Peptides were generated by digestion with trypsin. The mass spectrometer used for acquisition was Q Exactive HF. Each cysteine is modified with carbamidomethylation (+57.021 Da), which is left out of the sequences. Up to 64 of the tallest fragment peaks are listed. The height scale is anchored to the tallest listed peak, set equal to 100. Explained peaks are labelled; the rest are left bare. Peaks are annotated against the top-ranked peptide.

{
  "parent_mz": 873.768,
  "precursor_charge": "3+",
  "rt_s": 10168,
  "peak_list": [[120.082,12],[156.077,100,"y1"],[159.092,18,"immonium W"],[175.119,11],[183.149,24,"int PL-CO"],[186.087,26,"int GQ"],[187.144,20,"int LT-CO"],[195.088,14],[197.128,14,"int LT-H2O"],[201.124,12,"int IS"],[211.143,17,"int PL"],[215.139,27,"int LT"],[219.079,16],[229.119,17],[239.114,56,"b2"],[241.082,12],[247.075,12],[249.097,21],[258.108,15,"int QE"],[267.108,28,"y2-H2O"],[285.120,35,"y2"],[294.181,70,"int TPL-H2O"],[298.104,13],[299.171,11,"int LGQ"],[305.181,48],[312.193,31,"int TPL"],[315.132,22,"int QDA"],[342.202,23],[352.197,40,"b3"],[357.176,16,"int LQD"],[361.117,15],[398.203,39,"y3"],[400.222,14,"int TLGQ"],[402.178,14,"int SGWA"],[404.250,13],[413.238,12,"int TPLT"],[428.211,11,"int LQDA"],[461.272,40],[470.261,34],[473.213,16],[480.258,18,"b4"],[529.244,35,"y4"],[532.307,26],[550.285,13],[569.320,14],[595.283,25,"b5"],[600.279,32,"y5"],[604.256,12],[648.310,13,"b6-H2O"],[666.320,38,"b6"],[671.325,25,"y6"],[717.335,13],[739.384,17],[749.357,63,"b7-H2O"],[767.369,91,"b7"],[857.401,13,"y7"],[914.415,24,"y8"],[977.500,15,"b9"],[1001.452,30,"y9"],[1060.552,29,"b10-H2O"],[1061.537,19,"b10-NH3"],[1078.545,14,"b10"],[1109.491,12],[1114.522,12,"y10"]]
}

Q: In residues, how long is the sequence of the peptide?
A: It contains 24 residues.

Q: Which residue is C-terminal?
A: H (histidine).

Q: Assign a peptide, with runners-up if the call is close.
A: THLQDATPLTLGQEISGWAAMLEH
Chance of being right: 0.99
Runners-up: -

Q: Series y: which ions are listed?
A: y1, y2, y3, y4, y5, y6, y7, y8, y9 and y10.

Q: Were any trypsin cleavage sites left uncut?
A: Zero missed sites.

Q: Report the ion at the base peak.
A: The signal at m/z 156.077 corresponds to y1, namely the last residue (H), charge 1+.

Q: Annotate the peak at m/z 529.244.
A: It is y4 at m/z 529.244: the last 4 residues (MLEH), charge 1+.